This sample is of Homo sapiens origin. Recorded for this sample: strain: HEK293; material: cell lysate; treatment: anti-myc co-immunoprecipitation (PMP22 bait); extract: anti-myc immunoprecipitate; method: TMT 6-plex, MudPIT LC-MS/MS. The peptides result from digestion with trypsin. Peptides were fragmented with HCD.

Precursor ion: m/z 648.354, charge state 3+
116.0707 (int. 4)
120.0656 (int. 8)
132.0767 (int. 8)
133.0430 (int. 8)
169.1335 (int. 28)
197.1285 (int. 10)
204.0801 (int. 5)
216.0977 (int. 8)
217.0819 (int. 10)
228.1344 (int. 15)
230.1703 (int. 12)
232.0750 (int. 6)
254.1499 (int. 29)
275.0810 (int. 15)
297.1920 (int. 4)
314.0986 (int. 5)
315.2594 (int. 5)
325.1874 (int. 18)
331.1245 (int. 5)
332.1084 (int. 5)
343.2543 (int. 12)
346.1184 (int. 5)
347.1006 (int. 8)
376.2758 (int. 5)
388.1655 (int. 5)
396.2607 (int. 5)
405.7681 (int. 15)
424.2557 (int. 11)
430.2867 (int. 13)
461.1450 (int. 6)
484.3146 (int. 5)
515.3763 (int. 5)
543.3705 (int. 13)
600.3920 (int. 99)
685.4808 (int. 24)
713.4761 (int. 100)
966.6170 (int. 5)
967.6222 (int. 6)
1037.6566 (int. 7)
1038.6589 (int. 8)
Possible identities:
* (tmt)-ISLGLPVGAVINC(cam)ADNT	firm
PTMs: a TMT 6/10/11-plex tag on the N-terminus and carbamidomethylation on C13; Share of listed intensity explained: 91%; Cleavages seen: 8 of 16; Taxon: Homo sapiens; Cleavage: one end was not made by the enzyme
Peaks accounted for: 120.0656 y(1), 133.0430 C(cam) immonium, 169.1335 int PV-CO, 197.1285 int PV, 204.0801 int C(cam)A-CO, 216.0977 y(2)-H2O, 217.0819 y(2)-NH3, 228.1344 int IN, 230.1703 intact tag, 232.0750 int C(cam)A, 254.1499 int PVG, 275.0810 int NC(cam), 315.2594 a(1), 325.1874 int PVGA, 331.1245 y(3)-H2O, 332.1084 y(3)-NH3, 343.2543 b(1), 346.1184 int NC(cam)A, 347.1006 int C(cam)AD, 388.1655 int INC(cam), 424.2557 int PVGAV, 430.2867 b(2), 461.1450 int NC(cam)AD, 515.3763 a(3), 543.3705 b(3), 600.3920 b(4), 685.4808 a(5), 713.4761 b(5), 966.6170 b(8), 967.6222 b(8) isotope, 1037.6566 b(9), 1038.6589 b(9) isotope